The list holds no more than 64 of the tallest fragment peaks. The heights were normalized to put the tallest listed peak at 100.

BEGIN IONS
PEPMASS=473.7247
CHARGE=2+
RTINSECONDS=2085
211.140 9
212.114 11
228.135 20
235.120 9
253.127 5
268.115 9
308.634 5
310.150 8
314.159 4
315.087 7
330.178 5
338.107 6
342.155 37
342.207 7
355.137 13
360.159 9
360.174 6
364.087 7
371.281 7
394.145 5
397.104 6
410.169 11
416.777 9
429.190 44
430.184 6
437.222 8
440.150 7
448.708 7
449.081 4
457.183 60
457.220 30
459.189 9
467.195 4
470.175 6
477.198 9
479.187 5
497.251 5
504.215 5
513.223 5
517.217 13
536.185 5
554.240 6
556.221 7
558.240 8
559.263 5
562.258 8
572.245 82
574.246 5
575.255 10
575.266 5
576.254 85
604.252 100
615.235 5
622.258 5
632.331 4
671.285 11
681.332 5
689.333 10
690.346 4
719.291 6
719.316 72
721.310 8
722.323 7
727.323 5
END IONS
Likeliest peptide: GGIFDFGHP - 0.50; GGLFDFGHP - 0.50
Mass alone cannot separate the I and L versions.
Precursor neutral mass: 945.435 Da
Ion assignments, taking the likeliest candidate: y2+ = 253.13; y3+ = 310.15; y4+ = 457.22; y5+ = 572.25; y6+ = 719.32; y6++ = 360.16; b3+ = 228.14; y2-H2O+ = 235.12; y5-H2O+ = 554.24; int FGH = 342.16; int FDF = 410.17; int DFGH = 457.18; int FDFG = 467.20

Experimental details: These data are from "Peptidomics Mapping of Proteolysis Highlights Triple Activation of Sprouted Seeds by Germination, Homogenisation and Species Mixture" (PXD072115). For these measurements the instrument was timsTOF Pro.